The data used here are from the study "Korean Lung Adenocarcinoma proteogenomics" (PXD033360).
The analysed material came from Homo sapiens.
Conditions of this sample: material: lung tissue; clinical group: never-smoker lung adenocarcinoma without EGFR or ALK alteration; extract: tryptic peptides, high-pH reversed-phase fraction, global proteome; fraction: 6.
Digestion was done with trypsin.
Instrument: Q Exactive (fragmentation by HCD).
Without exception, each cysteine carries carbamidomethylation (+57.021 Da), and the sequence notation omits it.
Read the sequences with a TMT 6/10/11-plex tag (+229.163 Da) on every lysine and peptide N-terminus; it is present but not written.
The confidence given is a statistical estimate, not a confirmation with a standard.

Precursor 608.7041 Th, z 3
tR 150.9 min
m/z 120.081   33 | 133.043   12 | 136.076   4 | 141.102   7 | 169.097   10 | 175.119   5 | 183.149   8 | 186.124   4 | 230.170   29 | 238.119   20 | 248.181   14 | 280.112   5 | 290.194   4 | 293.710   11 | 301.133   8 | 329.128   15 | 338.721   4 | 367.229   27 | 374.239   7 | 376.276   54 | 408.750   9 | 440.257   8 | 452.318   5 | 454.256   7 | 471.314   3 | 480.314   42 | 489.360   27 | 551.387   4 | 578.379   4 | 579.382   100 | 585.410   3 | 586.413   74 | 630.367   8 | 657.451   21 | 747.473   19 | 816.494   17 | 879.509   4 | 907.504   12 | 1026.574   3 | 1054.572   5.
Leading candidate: HIVPACFLAPLK (very high)
PTMs: only the fixed ones; Molecular formula: C81[13C]8H144N18[15N]2O18S; Mass error: +0.4 ppm; Bonds covered: 11 of 11; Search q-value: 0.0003; Residues whose order the peaks leave open: none
Ion assignments:
120.081: immonium F
133.043: immonium C(cam)
141.102: int PA-CO
169.097: int PA
230.170: tag ion
290.194: b3++
293.710: y3++
329.128: int PAC
338.721: b4++
367.229: b1
374.239: b5++
376.276: y1
452.318: a2
454.256: b6++
480.314: b2
489.360: y2
551.387: a3
579.382: b3
586.413: y3
657.451: y4
747.473: b5
879.509: a6
907.504: b6
1026.574: a7
1054.572: b7